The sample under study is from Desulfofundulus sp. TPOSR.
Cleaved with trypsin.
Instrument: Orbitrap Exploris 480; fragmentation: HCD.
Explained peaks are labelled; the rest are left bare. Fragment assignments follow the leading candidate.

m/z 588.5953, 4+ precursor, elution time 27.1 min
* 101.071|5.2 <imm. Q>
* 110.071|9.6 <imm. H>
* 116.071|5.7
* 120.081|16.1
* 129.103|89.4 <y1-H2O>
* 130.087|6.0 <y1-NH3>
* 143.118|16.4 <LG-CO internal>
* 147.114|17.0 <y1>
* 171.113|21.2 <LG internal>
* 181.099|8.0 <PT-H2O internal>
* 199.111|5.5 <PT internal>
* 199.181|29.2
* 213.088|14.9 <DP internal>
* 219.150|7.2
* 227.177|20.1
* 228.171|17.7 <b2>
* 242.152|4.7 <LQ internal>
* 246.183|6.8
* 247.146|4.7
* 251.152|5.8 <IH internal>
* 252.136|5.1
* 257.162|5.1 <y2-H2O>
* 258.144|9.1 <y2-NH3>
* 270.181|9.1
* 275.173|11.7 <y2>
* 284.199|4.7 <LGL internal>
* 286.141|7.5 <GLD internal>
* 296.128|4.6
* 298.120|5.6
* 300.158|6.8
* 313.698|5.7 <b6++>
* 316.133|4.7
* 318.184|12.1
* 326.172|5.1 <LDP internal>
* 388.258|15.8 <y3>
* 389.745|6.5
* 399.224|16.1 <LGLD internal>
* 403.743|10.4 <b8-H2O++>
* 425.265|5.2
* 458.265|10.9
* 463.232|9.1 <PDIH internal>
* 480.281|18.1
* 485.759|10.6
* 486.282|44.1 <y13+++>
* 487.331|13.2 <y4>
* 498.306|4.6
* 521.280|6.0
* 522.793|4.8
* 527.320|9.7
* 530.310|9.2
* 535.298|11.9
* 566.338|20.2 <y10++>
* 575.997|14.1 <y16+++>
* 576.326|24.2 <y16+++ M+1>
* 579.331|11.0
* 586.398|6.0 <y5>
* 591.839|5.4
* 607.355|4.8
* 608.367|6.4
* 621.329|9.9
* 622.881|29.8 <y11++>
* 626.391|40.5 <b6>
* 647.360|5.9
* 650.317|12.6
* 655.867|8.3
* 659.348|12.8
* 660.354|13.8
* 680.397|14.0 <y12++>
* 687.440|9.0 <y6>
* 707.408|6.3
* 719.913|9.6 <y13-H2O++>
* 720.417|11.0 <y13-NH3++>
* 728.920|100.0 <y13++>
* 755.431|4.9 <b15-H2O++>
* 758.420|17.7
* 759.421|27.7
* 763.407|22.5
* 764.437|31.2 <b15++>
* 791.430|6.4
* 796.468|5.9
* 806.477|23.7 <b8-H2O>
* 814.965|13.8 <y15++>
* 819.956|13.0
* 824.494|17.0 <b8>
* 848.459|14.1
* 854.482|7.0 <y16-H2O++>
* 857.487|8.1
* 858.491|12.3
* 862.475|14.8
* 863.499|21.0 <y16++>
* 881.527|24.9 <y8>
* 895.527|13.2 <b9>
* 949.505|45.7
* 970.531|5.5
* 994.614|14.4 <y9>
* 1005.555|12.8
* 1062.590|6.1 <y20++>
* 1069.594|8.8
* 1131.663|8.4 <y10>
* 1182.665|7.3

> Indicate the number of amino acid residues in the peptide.
Residue count: 22.

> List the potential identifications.
VKLGLDPTAPDIHLGHTVVLQK [0.99]

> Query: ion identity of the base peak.
At m/z 728.920: y13++, corresponding to the last 13 residues (PDIHLGHTVVLQK), charge 2+.

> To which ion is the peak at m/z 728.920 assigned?
m/z 728.920 is due to y13++, that is, the last 13 residues (PDIHLGHTVVLQK), charge 2+.

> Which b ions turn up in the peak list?
b2, b6, b8, b9 and b15.